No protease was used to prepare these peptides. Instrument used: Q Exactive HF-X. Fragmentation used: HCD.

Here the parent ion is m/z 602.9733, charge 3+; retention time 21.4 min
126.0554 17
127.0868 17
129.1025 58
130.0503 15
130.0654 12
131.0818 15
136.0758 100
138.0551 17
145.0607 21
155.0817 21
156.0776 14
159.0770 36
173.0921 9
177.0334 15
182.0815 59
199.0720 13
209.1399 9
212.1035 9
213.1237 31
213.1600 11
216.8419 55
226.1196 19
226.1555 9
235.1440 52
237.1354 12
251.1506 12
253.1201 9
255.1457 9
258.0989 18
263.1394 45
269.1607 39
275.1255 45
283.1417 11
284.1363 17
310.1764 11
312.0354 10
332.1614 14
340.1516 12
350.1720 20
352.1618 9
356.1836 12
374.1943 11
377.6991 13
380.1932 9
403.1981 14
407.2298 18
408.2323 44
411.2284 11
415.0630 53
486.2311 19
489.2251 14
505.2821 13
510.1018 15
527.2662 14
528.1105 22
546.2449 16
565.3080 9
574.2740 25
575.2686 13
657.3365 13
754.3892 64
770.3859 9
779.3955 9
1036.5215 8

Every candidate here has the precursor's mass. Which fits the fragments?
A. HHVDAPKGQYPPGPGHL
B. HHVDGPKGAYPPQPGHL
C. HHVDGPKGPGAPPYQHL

Answer: C
Matched b and y fragment ions: 4 for A, 6 for B and 10 for C.

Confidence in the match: 0.99
Peak labels: 269.1607 y2 | 657.3365 y5 | 754.3892 y6 | 377.6991 y6++ | 1036.5215 y10 | 275.1255 b2 | 374.1943 b3 | 489.2251 b4 | 546.2449 b5 | 527.2662 b11++ | 251.1506 y2-H2O | 380.1932 y3-NH3 | 356.1836 b3-H2O | 212.1035 internal-GPG | 226.1196 internal-PGA | 283.1417 internal-GPGA | 352.1618 internal-HVD | 136.0758 Imm-Y